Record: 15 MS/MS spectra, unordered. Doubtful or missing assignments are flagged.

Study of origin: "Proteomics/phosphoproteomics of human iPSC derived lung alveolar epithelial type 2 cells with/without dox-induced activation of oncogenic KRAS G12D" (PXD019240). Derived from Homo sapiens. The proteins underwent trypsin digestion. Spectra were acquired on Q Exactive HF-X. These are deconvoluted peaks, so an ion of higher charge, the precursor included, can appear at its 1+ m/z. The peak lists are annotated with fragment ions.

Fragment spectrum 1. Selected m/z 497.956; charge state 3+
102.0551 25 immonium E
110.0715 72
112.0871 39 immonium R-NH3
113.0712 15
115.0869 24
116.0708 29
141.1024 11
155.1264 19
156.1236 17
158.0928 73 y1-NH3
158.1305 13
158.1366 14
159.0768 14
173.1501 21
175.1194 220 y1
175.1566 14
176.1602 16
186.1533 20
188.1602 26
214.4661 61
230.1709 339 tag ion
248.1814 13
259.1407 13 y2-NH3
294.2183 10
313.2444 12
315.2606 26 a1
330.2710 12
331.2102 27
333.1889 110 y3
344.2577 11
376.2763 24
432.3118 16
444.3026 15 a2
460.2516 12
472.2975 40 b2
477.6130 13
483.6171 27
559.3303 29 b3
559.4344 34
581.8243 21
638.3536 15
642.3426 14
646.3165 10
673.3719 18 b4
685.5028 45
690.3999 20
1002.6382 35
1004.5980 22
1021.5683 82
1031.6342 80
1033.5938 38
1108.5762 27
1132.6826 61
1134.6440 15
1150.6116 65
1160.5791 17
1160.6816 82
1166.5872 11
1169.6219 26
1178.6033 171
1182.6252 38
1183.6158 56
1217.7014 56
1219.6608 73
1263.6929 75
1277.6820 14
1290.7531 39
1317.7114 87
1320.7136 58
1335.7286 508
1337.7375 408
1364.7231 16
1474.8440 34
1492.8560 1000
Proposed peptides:
1) [TMT6plex]-LESNK[TMT6plex]EGTR	90%

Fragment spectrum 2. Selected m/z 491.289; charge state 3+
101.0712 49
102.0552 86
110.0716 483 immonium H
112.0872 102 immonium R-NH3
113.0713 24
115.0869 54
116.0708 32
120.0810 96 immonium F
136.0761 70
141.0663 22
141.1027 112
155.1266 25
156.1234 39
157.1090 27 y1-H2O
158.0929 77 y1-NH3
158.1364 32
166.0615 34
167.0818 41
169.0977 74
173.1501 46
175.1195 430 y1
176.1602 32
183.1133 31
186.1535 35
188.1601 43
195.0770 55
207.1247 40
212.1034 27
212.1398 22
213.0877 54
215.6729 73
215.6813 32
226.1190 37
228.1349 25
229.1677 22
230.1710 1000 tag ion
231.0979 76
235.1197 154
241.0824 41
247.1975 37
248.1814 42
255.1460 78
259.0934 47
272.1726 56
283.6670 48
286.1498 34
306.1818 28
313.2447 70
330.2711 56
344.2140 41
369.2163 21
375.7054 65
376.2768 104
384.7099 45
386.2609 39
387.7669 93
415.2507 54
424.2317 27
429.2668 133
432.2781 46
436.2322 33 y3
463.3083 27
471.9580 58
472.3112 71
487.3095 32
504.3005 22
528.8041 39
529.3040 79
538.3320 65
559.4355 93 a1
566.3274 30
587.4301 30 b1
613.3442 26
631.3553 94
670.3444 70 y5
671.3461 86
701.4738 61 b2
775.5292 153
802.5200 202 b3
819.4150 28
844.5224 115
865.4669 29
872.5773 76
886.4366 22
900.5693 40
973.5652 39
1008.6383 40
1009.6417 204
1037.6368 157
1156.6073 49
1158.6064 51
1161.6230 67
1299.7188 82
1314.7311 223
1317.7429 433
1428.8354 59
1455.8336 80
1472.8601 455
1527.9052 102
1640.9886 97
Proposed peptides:
1) [TMT6plex]-K[TMT6plex]NTPHFNR	90%

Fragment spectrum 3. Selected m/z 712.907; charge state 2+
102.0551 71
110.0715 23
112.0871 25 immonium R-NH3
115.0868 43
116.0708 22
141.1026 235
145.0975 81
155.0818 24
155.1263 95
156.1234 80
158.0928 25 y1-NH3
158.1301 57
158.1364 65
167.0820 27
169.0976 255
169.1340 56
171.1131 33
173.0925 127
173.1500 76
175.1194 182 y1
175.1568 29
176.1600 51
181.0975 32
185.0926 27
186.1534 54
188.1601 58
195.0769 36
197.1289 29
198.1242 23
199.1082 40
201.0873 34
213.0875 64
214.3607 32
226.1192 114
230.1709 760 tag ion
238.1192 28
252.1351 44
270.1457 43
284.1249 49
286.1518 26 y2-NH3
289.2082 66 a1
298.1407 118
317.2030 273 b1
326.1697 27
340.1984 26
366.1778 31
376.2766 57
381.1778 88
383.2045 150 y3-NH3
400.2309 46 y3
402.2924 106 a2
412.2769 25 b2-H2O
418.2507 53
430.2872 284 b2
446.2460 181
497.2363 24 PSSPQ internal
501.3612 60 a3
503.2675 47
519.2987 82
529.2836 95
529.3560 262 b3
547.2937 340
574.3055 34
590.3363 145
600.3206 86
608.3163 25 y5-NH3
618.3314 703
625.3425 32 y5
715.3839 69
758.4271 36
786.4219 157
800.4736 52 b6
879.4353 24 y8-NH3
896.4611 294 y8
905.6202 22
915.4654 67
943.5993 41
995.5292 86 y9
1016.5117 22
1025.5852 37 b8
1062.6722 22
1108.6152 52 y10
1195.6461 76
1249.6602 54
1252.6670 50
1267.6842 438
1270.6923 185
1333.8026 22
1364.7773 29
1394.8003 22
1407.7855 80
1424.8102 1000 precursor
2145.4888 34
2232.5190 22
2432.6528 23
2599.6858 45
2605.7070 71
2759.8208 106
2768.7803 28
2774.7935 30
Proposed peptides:
1) [TMT6plex]-SIVPSSPQPQR	99%

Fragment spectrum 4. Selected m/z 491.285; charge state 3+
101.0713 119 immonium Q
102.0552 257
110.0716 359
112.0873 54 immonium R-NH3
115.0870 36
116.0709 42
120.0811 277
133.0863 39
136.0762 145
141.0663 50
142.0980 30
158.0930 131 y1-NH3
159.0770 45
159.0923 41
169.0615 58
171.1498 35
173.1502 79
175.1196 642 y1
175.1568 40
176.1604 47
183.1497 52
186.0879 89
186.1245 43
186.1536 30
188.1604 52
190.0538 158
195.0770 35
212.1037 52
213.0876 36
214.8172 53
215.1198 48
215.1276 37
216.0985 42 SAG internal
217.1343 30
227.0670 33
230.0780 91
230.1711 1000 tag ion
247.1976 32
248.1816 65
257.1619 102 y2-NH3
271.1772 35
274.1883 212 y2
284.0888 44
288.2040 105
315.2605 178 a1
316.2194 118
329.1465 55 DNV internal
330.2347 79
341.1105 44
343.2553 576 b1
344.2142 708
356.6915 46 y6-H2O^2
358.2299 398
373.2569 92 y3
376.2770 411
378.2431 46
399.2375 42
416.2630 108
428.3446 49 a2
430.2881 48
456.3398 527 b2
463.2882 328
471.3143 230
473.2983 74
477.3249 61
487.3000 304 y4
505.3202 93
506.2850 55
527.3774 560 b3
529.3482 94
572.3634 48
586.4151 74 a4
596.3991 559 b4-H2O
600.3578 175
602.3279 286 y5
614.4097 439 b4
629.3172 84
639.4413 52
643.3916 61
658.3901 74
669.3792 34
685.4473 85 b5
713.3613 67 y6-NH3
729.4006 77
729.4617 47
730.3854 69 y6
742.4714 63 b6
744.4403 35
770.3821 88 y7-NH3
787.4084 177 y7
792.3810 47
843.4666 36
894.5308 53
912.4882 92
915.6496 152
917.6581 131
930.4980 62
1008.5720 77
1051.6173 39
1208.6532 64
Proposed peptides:
1) [TMT6plex]-LLASAGQDNVVR	99%

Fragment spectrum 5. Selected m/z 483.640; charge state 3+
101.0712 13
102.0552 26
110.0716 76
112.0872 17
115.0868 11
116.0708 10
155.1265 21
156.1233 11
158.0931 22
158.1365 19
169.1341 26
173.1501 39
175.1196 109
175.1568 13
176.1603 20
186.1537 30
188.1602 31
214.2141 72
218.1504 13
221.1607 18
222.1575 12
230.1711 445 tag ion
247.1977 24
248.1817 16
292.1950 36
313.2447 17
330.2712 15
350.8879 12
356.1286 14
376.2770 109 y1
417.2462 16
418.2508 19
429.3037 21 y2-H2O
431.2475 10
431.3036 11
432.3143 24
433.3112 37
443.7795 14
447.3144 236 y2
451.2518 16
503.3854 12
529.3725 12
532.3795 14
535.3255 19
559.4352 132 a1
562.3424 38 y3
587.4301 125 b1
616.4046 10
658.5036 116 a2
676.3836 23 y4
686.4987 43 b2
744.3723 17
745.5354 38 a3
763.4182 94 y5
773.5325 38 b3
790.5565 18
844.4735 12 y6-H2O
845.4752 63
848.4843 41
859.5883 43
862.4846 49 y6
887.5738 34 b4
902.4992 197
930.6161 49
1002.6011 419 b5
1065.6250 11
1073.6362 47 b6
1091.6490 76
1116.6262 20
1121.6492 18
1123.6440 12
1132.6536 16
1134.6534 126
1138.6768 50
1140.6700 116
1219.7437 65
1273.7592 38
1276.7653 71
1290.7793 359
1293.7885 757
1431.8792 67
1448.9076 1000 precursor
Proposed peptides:
1) [TMT6plex]-K[TMT6plex]VSNDAK[TMT6plex]	99%

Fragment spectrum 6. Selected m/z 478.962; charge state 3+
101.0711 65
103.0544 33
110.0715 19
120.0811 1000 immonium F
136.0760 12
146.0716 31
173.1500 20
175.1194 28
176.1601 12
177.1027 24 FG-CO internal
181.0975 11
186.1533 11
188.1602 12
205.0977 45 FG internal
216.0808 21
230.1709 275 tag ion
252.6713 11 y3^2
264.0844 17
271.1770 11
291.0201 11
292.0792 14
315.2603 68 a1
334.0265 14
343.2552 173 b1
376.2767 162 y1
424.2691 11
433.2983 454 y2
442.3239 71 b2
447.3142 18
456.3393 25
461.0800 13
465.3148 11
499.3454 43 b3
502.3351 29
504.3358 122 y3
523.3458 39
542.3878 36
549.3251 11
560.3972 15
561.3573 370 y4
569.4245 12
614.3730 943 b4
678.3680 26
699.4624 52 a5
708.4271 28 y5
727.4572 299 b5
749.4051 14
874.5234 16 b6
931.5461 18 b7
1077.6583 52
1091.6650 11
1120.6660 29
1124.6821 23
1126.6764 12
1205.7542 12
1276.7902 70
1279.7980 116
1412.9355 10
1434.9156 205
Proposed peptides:
1) [TMT6plex]-IVGDLFGAGK[TMT6plex]	99%

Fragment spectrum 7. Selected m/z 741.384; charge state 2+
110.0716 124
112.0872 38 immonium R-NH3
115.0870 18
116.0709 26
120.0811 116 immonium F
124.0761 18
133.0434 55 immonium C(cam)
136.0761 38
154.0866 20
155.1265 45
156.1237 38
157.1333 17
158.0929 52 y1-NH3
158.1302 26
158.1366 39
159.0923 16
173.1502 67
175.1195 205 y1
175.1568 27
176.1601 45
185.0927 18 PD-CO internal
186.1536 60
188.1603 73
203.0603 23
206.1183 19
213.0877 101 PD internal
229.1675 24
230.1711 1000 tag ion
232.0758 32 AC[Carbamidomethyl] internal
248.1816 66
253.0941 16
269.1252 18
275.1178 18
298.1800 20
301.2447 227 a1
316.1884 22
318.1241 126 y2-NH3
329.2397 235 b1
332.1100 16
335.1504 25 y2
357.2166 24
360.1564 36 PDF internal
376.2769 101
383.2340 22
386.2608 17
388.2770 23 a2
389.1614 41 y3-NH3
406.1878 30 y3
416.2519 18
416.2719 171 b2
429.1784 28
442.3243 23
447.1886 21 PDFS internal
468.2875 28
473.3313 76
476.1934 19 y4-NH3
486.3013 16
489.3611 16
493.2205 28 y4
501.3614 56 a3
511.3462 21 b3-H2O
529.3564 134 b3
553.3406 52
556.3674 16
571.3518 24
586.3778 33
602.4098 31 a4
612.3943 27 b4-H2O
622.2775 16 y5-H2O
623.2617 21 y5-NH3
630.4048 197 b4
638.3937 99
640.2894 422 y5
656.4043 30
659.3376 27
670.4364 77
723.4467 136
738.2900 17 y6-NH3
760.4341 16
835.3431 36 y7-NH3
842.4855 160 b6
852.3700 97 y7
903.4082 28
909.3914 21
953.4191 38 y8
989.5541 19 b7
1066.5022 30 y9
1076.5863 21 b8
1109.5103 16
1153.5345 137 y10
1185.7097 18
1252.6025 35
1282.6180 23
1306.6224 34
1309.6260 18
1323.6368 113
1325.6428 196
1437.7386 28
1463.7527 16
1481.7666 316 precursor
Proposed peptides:
1) [TMT6plex]-VSLTPDFSAC[Carbamidomethyl]R	99%

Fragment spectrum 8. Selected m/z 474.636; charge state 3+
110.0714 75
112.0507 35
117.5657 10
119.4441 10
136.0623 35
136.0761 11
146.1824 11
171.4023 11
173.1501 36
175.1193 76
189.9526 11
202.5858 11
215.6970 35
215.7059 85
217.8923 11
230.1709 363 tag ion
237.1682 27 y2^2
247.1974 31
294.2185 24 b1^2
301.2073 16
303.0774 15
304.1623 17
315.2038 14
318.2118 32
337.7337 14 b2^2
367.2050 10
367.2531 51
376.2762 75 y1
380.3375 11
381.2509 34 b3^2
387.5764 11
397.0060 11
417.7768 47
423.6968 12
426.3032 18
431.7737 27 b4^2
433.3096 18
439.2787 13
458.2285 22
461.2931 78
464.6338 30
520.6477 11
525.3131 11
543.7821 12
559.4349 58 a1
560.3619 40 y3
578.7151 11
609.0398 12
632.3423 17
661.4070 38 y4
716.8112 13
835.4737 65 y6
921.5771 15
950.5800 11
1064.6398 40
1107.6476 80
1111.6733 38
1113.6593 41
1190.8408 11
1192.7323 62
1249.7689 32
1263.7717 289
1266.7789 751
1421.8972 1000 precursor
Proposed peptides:
1) [TMT6plex]-K[TMT6plex]SSTSPK[TMT6plex]	90%

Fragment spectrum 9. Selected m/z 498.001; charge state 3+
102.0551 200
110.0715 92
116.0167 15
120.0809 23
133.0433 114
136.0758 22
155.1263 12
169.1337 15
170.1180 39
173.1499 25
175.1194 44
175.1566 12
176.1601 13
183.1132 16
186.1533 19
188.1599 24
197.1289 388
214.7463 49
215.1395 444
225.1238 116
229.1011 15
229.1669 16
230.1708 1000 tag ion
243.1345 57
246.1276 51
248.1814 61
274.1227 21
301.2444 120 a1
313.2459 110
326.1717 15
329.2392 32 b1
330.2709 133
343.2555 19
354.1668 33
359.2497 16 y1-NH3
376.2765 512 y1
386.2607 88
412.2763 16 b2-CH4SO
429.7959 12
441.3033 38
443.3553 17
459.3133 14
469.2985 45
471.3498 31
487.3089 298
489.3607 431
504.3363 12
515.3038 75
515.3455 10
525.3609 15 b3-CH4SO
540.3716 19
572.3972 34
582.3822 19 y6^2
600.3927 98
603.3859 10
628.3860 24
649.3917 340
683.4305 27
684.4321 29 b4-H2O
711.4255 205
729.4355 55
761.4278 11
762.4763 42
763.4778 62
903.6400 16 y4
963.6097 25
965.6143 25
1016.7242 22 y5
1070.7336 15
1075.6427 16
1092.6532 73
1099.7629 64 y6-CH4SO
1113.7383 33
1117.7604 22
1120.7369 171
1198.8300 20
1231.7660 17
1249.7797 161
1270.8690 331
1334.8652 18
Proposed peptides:
1) [TMT6plex]-VM[Oxidation]LIGK[TMT6plex]K[TMT6plex]	75%
2) anything else	25%

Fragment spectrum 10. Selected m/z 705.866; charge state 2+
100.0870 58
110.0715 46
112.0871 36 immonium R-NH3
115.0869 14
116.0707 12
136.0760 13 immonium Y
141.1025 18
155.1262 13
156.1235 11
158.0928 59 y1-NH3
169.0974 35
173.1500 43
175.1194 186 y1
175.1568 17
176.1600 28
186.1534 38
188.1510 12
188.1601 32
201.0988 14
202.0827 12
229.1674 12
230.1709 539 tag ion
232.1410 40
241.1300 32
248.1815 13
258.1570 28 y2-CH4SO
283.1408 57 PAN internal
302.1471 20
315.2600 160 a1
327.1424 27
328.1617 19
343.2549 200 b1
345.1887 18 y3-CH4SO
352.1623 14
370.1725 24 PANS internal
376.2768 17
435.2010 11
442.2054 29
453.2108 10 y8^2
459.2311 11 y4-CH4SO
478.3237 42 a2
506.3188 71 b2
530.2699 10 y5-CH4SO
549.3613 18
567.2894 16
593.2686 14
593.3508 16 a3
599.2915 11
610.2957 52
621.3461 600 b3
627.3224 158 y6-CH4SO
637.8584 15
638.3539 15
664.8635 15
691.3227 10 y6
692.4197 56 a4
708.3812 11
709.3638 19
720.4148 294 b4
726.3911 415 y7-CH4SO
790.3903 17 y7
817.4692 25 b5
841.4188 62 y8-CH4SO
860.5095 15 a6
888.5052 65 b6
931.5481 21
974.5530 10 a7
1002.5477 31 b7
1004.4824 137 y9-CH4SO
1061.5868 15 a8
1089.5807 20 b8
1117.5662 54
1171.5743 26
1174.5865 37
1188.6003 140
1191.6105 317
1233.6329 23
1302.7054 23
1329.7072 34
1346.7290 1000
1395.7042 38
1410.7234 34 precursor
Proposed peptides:
1) [TMT6plex]-LYDVPANSM[Oxidation]R	99%

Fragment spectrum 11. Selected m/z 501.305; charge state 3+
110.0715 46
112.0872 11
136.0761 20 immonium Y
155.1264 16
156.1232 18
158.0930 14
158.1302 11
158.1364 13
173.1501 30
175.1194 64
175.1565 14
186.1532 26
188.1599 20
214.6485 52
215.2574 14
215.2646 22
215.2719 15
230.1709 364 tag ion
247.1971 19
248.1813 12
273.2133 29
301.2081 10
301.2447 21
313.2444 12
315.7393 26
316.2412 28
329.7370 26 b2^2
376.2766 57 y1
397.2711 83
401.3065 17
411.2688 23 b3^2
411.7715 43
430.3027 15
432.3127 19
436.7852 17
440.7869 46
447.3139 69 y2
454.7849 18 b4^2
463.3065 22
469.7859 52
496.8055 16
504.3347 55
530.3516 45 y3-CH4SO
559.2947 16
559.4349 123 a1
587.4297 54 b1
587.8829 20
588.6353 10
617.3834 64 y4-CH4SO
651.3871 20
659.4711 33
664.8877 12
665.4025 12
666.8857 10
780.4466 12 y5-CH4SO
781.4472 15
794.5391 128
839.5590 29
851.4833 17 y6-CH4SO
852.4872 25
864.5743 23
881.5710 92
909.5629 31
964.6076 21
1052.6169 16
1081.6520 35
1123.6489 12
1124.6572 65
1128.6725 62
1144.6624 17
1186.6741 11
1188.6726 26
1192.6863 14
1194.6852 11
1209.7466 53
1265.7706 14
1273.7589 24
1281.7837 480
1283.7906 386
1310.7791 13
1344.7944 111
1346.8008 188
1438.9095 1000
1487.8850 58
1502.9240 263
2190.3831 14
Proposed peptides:
1) [TMT6plex]-K[TMT6plex]AYSM[Oxidation]AK[TMT6plex]	90%

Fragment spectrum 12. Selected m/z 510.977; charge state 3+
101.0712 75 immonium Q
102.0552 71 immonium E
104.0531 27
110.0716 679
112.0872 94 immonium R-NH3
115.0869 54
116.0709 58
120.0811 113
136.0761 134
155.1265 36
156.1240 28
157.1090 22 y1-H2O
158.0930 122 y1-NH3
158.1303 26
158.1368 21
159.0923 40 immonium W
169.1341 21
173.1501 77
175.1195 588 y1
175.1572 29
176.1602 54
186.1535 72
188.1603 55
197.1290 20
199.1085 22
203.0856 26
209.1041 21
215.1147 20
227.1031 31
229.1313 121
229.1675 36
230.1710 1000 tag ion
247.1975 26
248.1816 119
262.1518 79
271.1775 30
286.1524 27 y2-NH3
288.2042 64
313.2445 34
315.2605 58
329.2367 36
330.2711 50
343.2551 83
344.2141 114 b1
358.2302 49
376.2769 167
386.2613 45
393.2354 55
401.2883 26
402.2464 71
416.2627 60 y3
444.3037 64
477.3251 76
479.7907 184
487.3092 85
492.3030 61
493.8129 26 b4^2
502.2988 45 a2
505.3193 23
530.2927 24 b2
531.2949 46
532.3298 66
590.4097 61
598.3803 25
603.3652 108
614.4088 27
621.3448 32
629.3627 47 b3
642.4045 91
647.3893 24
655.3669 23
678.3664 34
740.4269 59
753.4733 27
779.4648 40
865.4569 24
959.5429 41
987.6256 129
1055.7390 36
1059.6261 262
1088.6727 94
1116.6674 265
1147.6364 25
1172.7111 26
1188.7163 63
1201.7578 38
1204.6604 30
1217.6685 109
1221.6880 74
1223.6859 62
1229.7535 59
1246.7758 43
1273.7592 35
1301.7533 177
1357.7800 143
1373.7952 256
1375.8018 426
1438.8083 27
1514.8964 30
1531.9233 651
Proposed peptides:
1) [TMT6plex]-NWVK[TMT6plex]ELQR	90%

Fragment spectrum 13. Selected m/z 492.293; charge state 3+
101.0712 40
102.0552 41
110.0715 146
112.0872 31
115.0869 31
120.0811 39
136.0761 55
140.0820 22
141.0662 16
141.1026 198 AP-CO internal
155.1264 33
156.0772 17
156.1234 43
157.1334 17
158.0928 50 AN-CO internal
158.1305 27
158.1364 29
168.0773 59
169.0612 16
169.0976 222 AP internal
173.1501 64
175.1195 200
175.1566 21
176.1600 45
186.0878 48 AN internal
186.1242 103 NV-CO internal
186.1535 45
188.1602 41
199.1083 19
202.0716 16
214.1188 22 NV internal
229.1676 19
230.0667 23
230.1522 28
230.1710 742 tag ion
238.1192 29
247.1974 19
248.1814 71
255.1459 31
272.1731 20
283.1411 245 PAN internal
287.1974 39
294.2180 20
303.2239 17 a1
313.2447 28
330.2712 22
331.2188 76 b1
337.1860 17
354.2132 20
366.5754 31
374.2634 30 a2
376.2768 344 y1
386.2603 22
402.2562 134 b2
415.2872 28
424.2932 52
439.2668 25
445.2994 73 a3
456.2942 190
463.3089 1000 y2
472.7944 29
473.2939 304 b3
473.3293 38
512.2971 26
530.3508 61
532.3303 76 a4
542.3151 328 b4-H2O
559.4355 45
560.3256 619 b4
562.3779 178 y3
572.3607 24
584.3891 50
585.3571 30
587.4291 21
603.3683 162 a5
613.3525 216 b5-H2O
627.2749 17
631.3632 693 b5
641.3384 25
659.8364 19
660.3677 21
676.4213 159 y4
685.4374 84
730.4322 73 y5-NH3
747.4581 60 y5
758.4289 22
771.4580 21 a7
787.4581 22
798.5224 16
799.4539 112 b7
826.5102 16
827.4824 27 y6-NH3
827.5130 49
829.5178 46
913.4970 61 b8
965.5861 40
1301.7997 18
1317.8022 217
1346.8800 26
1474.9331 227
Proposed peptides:
1) [TMT6plex]-TAASAPANVSK[TMT6plex]	99%

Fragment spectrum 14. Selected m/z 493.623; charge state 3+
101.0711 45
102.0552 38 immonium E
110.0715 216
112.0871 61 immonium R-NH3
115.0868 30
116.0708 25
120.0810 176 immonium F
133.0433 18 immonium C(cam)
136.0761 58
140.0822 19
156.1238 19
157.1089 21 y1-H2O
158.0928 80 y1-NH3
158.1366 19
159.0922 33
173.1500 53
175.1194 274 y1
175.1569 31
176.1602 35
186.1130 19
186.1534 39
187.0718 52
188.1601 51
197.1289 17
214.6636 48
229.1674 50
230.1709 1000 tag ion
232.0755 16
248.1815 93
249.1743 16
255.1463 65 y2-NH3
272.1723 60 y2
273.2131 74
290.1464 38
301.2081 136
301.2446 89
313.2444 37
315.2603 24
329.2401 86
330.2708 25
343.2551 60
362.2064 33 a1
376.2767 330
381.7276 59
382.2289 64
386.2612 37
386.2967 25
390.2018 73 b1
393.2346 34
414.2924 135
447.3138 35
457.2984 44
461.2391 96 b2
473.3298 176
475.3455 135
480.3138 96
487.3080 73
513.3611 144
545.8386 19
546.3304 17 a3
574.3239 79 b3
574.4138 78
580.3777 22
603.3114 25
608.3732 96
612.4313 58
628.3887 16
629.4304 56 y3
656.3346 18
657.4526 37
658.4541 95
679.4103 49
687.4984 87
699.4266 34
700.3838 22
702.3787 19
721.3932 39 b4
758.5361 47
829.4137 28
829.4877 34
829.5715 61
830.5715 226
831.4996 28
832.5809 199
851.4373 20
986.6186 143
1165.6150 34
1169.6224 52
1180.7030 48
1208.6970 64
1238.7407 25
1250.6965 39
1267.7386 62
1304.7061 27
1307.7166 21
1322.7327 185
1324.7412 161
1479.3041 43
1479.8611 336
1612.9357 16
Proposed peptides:
1) [TMT6plex]-C[Carbamidomethyl]ALFEK[TMT6plex]PR	90%

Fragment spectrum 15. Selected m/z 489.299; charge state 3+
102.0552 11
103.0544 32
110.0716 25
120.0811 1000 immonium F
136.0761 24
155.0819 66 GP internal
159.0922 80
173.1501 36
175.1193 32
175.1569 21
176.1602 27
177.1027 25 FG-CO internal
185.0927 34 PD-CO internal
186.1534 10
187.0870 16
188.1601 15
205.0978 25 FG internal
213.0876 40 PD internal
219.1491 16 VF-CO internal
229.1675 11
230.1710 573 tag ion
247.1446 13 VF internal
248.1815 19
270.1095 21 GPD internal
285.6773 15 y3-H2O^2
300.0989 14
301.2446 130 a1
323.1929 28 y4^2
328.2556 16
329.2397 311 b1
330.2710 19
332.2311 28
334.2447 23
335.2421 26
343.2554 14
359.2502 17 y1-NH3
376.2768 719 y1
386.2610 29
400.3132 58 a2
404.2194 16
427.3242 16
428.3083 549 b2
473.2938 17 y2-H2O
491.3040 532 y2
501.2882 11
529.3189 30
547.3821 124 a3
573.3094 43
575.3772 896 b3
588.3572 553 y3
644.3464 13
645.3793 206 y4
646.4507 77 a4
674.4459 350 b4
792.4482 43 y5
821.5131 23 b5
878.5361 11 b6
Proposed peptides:
1) [TMT6plex]-VVFVFGPDK[TMT6plex]	99%